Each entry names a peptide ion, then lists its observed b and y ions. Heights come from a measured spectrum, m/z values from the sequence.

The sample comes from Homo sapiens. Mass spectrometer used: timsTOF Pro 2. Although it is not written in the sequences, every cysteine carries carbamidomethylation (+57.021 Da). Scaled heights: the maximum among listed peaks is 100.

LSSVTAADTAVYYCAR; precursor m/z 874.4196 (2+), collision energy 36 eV
288.155;57 b(3)
387.224;54 b(4)
406.187;94 y(3)
488.271;27 b(5)
559.309;88 b(6)
569.250;95 y(4)
630.346;38 b(7)
732.313;82 y(5)
745.373;85 b(8)
831.382;69 y(6)
846.420;24 b(9)
902.419;33 y(7)
917.457;26 b(10)
1003.467;37 y(8)
1016.526;37 b(11)
1118.494;29 y(9)
1179.589;34 b(12)
1189.531;100 y(10)
1260.568;60 y(11)
1342.652;34 b(13)
1361.615;42 y(12)
1460.684;20 y(13)
1547.716;39 y(14)

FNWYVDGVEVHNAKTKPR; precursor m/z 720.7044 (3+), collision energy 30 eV
262.119;71 b(2)
448.198;76 b(3)
611.261;49 b(4)
668.378;96 y(12)++
700.446;57 y(6)
725.892;15 y(13)++
775.426;66 y(14)++
814.489;83 y(7)
856.958;82 y(15)++
949.997;100 y(16)++
1007.019;70 y(17)++

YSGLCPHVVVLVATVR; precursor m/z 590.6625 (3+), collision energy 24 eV
251.103;25 b(2)
308.124;18 b(3)
375.235;10 y(3)
408.179;51 b(7)++
421.208;31 b(4)
446.272;30 y(4)
457.713;39 b(8)++
507.247;48 b(9)++
545.341;41 y(5)
546.848;35 y(10)++
556.781;37 b(10)++
581.239;21 b(5)
595.374;55 y(11)++
613.324;26 b(11)++
658.425;46 y(6)
662.858;26 b(12)++
675.390;36 y(12)++
731.932;30 y(13)++
757.493;19 y(7)
760.443;100 y(14)++
803.958;44 y(15)++
815.350;28 b(7)
856.561;37 y(8)
914.419;12 b(8)
955.630;20 y(9)
1013.487;26 b(9)
1092.689;16 y(10)
1112.556;18 b(10)
1189.742;9 y(11)
1225.640;26 b(11)

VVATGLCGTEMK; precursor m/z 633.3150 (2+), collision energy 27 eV
278.153;58 y(2)
565.265;62 y(5)
725.296;54 y(6)
838.380;29 y(7)
895.401;35 y(8)
996.449;68 y(9)
1067.486;100 y(10)

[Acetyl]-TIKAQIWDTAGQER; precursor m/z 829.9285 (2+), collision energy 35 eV
432.220;57 y(3)
456.282;49 b(4)
489.242;51 y(4)
560.279;62 y(5)
584.340;62 b(5)
661.326;63 y(6)
697.424;54 b(6)
776.353;100 y(7)
962.433;85 y(8)
998.531;36 b(8)
1075.517;54 y(9)
1099.578;27 b(9)
1170.615;45 b(10)
1203.575;51 y(10)

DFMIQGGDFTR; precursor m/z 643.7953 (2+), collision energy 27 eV
263.103;51 b(2)
394.143;68 b(3)
507.227;48 b(4)
538.262;22 y(4)
595.283;29 y(5)
635.286;60 b(5)
652.305;100 y(6)
692.307;34 b(6)
780.363;57 y(7)
893.448;88 y(8)
1024.488;31 y(9)
1112.472;37 b(10)

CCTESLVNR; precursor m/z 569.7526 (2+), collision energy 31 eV
289.162;45 y(2)
321.069;14 b(2)
388.230;32 y(3)
422.116;28 b(3)
501.314;17 y(4)
551.159;9 b(4)
588.346;87 y(5)
638.191;17 b(5)
717.389;57 y(6)
751.275;18 b(6)
818.437;100 y(7)
850.343;7 b(7)
978.467;21 y(8)

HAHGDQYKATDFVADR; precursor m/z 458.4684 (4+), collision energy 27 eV
202.095;45 b(4)++
361.183;100 y(3)
460.251;40 y(4)
469.217;43 b(8)++
511.767;34 y(9)++
518.211;24 b(5)
555.260;34 b(10)++
607.320;65 y(5)
612.773;44 b(11)++
646.269;37 b(6)
686.307;47 b(12)++
809.333;36 b(7)
937.427;20 b(8)
1109.512;9 b(10)
1224.539;22 b(11)

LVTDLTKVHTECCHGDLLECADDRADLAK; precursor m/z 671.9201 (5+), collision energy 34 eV
331.234;100 y(3)
394.717;68 y(7)++
429.234;49 b(4)
446.261;18 y(4)
567.764;62 y(10)++
632.285;98 y(11)++
673.399;42 y(6)
688.827;77 y(12)++
745.369;86 y(13)++
771.461;60 b(7)
788.426;60 y(7)
802.883;73 y(14)++
831.394;26 y(15)++
870.529;77 b(8)
899.923;90 y(16)++
903.453;35 y(8)
974.490;69 y(9)
1134.521;41 y(10)
1174.999;43 y(20)++
1263.563;31 y(11)

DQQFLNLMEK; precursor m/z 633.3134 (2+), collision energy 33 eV
244.093;57 b(2)
372.151;45 b(3)
407.196;41 y(3)
519.220;79 b(4)
520.280;38 y(4)
634.323;70 y(5)
747.407;75 y(6)
859.431;42 b(7)
894.475;100 y(7)
1022.534;35 y(8)
1119.514;51 b(9)